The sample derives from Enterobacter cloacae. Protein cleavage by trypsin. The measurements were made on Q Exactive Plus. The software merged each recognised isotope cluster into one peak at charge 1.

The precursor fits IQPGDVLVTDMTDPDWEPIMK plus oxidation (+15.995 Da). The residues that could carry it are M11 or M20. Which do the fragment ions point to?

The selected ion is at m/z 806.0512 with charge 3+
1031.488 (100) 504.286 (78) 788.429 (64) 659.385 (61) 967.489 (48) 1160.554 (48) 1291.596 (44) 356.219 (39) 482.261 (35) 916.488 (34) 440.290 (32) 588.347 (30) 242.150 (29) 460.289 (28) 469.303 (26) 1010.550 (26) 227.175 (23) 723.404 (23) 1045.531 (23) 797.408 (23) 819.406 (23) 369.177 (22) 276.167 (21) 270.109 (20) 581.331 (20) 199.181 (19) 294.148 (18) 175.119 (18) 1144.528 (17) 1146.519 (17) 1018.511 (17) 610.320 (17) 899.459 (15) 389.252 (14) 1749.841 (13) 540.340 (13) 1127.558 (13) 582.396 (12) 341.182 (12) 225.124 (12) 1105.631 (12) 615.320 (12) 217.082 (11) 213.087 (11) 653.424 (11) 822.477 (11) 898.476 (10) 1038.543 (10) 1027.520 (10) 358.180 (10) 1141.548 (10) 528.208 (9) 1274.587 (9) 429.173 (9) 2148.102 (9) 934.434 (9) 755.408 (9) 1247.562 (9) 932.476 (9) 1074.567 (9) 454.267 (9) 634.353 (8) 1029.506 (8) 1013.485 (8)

Placement on M20 fits y4+ at 504.286, y6+ at 819.406 and y8+ at 1031.488; placement on M11 does not. Result: site M20, IQPGDVLVTDMTDPDWEPIM(ox)K.

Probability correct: 0.99
Ion assignments: 225.124 [b2-NH3+] | 242.150 [b2+] | 270.109 [int(PGD)] | 294.148 [y2+] | 358.180 [int(PIM(ox))] | 369.177 [int(PGDV)] | 440.290 [y4-CH4SO+] | 482.261 [int(PGDVL)] | 504.286 [y4+] | 528.208 [int(PDWE)] | 581.331 [int(PGDVLV)] | 610.320 [b6+] | 615.320 [y5-H2O+] | 723.404 [b7+] | 755.408 [y6-CH4SO+] | 819.406 [y6+] | 822.477 [b8+] | 934.434 [y7+] | 967.489 [y8-CH4SO+] | 1010.550 [a10+] | 1013.485 [y8-H2O+] | 1031.488 [y8+] | 1038.543 [b10+] | 1146.519 [y9+] | 1247.562 [y10+]